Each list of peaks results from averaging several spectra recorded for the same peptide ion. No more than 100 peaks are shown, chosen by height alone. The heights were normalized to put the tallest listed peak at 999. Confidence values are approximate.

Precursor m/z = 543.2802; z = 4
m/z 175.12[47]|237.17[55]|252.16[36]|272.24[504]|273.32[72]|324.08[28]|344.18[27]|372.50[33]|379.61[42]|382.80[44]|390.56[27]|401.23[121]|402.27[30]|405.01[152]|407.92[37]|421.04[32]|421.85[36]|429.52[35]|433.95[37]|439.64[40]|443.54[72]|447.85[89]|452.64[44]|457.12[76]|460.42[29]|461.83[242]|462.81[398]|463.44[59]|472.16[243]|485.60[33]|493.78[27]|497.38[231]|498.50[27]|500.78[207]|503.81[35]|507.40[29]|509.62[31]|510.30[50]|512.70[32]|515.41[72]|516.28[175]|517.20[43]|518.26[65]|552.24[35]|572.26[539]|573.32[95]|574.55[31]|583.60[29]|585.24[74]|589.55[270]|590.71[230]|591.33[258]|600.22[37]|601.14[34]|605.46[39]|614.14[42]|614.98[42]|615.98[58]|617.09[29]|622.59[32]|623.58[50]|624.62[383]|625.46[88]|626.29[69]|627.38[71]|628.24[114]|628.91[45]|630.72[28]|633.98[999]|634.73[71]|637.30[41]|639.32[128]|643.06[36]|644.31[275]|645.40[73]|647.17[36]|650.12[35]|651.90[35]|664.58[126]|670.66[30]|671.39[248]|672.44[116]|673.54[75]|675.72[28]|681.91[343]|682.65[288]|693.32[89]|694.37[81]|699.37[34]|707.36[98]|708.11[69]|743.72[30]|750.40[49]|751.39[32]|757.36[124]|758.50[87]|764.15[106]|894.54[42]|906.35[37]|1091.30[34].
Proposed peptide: (+229.16)-NVEVHNAPWHIQDEPR
Estimated confidence: almost certain
Also possible: none close
Intensity explained: 57%
Labelled peaks:
* 175.12 = y1
* 272.24 = y2
* 344.18 = b1
* 401.23 = y3
* 402.27 = y3 M+1
* 405.01 = b5(2+)
* 447.85 = y7(2+)
* 461.83 = b6(2+)
* 472.16 = b10(3+)
* 497.38 = b7(2+)
* 500.78 = y12(3+)
* 516.28 = y4
* 517.20 = y4 M+1
* 572.26 = b3
* 573.32 = b3 M+1
* 589.55 = y9(2+)
* 624.62 = y10(2+)
* 633.98 = b14(3+)
* 639.32 = b9(2+)
* 644.31 = y5
* 645.40 = y5 M+1
* 671.39 = b4
* 672.44 = b4 M+1
* 681.91 = y11(2+)
* 707.36 = b10(2+)
* 750.40 = y12(2+)
* 757.36 = y6
* 764.15 = b11(2+)

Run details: The analysed material came from Zea mays. Spectra were acquired by CID fragmentation. Fragment tolerance: 0.5 m/z.